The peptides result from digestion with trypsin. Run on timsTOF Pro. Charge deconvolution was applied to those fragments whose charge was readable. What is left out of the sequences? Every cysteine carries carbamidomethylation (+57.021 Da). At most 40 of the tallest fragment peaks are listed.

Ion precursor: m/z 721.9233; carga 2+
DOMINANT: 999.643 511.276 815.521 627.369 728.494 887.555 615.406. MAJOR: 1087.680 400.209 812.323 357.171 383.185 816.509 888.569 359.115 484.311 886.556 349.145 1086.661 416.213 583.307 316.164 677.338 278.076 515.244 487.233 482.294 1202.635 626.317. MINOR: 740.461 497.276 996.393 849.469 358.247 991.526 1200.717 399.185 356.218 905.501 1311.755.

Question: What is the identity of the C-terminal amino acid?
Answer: The residue is lysine (K).

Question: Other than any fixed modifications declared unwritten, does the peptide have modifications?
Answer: No, none to report.

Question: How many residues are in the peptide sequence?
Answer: 13 residues.

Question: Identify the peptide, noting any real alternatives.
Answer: {"IENSLASLLELLK": 0.99}

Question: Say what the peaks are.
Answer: 356.218: internal-LLE, 357.171: b3, 484.311: y4-H2O, 615.406: y5, 728.494: y6, 815.521: y7, 886.556: y8, 999.643: y9, 1086.661: y10, 1200.717: y11, 1311.755: y12-H2O

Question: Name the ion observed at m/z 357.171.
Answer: At m/z 357.171 the ion is b3, which denotes the first 3 residues (IEN), charge 1+.

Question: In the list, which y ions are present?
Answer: y5, y6, y7, y8, y9, y10 and y11.

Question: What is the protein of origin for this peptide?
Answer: N-alpha-acetyltransferase 25, NatB auxiliary subunit (Naa25, Q8BWZ3), residues 801 to 813.